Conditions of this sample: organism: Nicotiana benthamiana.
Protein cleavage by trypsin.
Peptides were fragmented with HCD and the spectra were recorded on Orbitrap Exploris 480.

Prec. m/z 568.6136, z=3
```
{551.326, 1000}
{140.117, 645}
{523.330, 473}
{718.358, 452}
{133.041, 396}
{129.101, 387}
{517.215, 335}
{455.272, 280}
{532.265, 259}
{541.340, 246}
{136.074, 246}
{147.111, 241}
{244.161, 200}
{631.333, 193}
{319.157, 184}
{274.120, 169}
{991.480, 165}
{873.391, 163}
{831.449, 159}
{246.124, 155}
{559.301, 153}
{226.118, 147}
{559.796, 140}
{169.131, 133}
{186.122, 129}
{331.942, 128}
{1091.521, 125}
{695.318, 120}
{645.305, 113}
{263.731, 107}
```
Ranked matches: {"DKGSEPVC(+57.02)LSVNVDGK": 0.90}
Modifications: carbamidomethylation on C8
Formula: C70H118N20O27S
Backbone bonds with an ion: 8 of 15
Neutral mass: 1702.819 Da
Residues the ladder does not order: D1-E5, P6-V7, N12-V13, D14-G15
Labelled peaks: y1 +K 147.111 | y3 +DG 319.157 | y5 +NV 532.265 | y6 +V 631.333 | y7 +S 718.358 | y8 +L 831.449 | y9 +C(+57.02) 991.480 | b5 517.215 | y1-H2O 129.101 | y2-H2O 186.122 | b2-H2O 226.118 | b7-H2O 695.318 | C(cam) immonium 133.041